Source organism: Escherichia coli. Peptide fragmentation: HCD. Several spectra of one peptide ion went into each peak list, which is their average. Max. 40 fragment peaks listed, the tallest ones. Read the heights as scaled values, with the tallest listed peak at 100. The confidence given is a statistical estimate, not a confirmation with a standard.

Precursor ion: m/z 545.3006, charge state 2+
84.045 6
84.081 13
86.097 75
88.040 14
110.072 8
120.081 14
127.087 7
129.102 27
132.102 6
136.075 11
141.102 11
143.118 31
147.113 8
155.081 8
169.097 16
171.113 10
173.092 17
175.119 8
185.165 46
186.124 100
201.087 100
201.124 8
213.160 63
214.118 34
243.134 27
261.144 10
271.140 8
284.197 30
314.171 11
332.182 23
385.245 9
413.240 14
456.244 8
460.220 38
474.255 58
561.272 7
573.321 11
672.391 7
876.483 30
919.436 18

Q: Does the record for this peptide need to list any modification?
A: None to report.

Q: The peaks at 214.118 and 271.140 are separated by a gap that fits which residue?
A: The gap is 57.022, which matches glycine (G), residue mass 57.021.

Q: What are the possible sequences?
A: NVGFVVPTEK, almost certain

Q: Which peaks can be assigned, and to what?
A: [(186.124, "a(2)"), (474.255, "y(4)"), (214.118, "b(2)"), (876.483, "y(8)"), (129.102, "y(1)-H2O"), (120.081, "imm. F"), (84.081, "imm. K-NH3"), (573.321, "y(5)"), (456.244, "y(4)-H2O"), (271.140, "b(3)"), (147.113, "y(1)"), (672.391, "y(6)"), (84.045, "imm. E-H2O")]